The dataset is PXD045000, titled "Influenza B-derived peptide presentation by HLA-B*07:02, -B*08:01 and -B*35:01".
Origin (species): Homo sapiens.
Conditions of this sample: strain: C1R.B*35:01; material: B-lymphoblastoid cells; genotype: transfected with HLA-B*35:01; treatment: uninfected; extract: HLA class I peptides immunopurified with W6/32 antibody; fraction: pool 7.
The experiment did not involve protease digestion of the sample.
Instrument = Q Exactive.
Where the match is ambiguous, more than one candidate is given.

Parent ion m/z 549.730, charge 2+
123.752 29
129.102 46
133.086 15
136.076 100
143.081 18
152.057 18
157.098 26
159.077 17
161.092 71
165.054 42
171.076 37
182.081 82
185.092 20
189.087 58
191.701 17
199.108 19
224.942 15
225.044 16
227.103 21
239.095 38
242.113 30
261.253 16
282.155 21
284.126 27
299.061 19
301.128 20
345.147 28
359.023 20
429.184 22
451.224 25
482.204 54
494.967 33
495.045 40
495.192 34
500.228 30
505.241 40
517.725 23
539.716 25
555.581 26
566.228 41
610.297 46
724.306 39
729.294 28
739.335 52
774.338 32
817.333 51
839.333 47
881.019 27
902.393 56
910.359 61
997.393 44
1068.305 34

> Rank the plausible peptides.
{"TSADNQHYY": "99%"}

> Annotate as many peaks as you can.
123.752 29 ?
129.102 46 ?
133.086 15 ?
136.076 100 Imm-Y
143.081 18 ?
152.057 18 ?
157.098 26 ?
159.077 17 ?
161.092 71 a2
165.054 42 ?
171.076 37 b2-H2O
182.081 82 y1
185.092 20 ?
189.087 58 b2
191.701 17 ?
199.108 19 ?
224.942 15 ?
225.044 16 ?
227.103 21 ?
239.095 38 ?
242.113 30 b3-H2O
261.253 16 ?
282.155 21 ?
284.126 27 ?
299.061 19 ?
301.128 20 ?
345.147 28 y2
359.023 20 ?
429.184 22 ?
451.224 25 ?
482.204 54 y3
494.967 33 ?
495.045 40 ?
495.192 34 DNQH internal
500.228 30 ?
505.241 40 ?
517.725 23 ?
539.716 25 ?
555.581 26 ?
566.228 41 ?
610.297 46 ?
724.306 39 y5
729.294 28 ?
739.335 52 ?
774.338 32 ?
817.333 51 ?
839.333 47 y6
881.019 27 ?
902.393 56 ?
910.359 61 ?
997.393 44 y8
1068.305 34 ?

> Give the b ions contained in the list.
b2.

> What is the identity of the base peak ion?
m/z 136.076 is due to Imm-Y, that is, the immonium ion of tyrosine.